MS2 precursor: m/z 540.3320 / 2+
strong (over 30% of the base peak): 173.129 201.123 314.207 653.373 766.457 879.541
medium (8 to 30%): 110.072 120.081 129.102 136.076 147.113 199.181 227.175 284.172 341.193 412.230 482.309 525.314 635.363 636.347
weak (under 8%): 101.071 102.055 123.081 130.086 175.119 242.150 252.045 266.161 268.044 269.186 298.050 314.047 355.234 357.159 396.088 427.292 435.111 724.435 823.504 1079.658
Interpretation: SLLLQIAGHK
Confidence: secure, 99%
Also possible: -
Elemental formula: C49H86N14O13; Matched intensity: 83%; Cleavages seen: 8 of 9; Stretches of unproven order: S1-L2
Fragment assignments: 147.113 (y1), 284.172 (y2), 341.193 (y3), 412.230 (y4), 525.314 (y5), 653.373 (y6), 766.457 (y7), 879.541 (y8), 201.123 (b2), 314.207 (b3), 427.292 (b4), 129.102 (y1-H2O), 130.086 (y1-NH3), 266.161 (y2-H2O), 636.347 (y6-NH3), 173.129 (a2), 1079.658 (prec), 199.181 (int LL-CO), 227.175 (int LL), 242.150 (int LQ), 355.234 (int LLQ), 101.071 (imm Q), 110.072 (imm H)

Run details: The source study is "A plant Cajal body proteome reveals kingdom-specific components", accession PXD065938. Sample: Nicotiana benthamiana. Sample details: material: leaf; extract: streptavidin-enriched biotinylated proteins; treatment: biotin labelling; method: Q Exactive HF, top7; pooled peak list. Protease used: trypsin. These are deconvoluted peaks, so an ion of higher charge, the precursor included, can appear at its 1+ m/z.